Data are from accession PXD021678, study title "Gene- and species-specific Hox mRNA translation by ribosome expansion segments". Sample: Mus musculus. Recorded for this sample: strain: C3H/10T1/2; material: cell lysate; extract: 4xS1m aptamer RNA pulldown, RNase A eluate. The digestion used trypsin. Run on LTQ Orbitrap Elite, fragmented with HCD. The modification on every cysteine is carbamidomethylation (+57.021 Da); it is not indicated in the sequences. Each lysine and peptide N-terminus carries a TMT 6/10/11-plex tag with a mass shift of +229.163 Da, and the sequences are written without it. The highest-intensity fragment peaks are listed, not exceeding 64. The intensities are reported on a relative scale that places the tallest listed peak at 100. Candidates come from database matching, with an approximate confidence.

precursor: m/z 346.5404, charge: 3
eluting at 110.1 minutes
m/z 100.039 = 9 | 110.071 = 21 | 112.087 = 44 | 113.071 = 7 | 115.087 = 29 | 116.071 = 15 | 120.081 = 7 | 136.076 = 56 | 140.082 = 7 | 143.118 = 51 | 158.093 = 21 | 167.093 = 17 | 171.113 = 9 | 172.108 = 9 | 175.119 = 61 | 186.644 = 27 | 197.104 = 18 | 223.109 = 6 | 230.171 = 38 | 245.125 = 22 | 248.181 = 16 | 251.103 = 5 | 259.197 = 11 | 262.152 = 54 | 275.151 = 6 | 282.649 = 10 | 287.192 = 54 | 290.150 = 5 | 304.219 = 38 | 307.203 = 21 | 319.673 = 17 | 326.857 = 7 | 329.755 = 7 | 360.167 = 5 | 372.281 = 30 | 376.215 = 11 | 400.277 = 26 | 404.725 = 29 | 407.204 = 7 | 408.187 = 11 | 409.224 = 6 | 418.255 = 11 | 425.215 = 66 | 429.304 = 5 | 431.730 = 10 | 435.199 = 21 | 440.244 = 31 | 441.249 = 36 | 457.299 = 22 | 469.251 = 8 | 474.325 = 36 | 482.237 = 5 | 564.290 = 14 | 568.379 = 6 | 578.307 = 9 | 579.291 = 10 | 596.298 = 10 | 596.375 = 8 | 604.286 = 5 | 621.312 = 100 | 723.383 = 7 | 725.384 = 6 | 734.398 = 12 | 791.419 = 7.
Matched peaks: 112.087 [Imm-R-NH3]; 136.076 [Imm-Y]; 143.118 [int(IG-CO)]; 158.093 [y1-NH3]; 171.113 [int(IG)]; 175.119 [y1]; 223.109 [int(YS-CO)]; 230.171 [intact tag]; 245.125 [y2-NH3]; 251.103 [int(YS)]; 259.197 [a1]; 262.152 [y2]; 282.649 [y4-NH3++]; 287.192 [b1]; 307.203 [b4++]; 319.673 [y5++]; 372.281 [a2]; 376.215 [y6++]; 400.277 [b2]; 407.204 [y3-H2O]; 408.187 [y3-NH3]; 425.215 [y3]; 429.304 [a3]; 457.299 [b3]; 564.290 [y4-NH3]; 596.375 [b4-NH3]; 621.312 [y5-NH3]; 734.398 [y6-NH3]
Possible peptides:
1. GIGRYSR (confidence 0.99)
Modified residues: only the fixed ones | Elemental formula: C42[13C]4H77N14[15N]O12 | Explained intensity: 61% | Backbone bonds with an ion: 6 of 6 | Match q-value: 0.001 | Protein's organism: Mus musculus | Observed mass: 1036.599 Da | Residues whose order the peaks leave open: none